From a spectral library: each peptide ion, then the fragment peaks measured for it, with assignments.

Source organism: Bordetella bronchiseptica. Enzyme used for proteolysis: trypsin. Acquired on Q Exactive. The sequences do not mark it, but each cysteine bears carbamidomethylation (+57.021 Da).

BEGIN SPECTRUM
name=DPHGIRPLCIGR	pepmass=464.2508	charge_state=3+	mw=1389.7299
MZ	RelativeIntensity	Ion
101.071	11
102.056	8
105.066	45
110.072	100	imm. H
112.087	15	imm. R-NH3
115.087	10
116.071	9
120.081	44
127.050	4
129.066	6
129.102	28
130.087	13
136.076	21
141.102	5
143.118	29
147.113	16
155.082	5
157.133	4
158.092	16	y1-NH3
159.077	4
159.092	4
159.113	13
162.103	4
166.061	11
171.113	12
175.119	55	y1
181.061	15
185.092	10	a2
195.087	9
199.072	4
199.181	4
201.123	7
202.083	4
216.098	22
226.118	5
235.119	11
246.131	5
263.103	5
269.124	4
304.162	7
314.096	5
327.214	8	y3-H2O
331.126	6
345.227	8	y3
393.557	19	y10^3
434.204	4
447.247	5
451.229	13
480.282	4
505.256	7	y4
521.304	57	y9^2
589.266	4
589.837	19	y10^2
598.299	35
628.410	5
673.016	5
692.357	7
713.325	54
715.394	19	y6
763.401	9
824.355	18
827.398	8
830.368	5
885.510	5
END SPECTRUM
P(correct): 0.99